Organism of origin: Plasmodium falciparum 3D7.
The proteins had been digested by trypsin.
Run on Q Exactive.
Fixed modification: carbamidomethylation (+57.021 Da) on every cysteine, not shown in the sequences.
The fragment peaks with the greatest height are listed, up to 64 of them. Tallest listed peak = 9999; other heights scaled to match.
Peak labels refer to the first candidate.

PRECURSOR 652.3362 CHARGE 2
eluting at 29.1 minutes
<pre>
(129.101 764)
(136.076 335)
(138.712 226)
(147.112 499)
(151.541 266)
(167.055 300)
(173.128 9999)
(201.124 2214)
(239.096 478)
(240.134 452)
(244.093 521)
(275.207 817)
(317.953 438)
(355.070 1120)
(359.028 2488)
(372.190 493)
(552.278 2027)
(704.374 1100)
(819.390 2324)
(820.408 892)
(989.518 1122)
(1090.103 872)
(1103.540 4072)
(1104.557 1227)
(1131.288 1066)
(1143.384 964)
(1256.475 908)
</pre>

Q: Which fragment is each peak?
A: 147.11 y1+ +K; 275.21 y2+ +K; 704.37 y5+ +WNE; 819.39 y6+ +D; 989.52 y8+ +GI; 1103.54 y9+ +N; 552.28 y9++; 201.12 b2+ +TV; 372.19 b4+ +NG; 129.10 y1-H2O+; 173.13 a2+; 244.09 internal-NE

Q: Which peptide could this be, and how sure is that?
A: TVNGIDWNEKK (prob. 99%)

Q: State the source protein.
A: Merozoite surface protein P92 (PF92, Q8ID66), residues 73 to 83.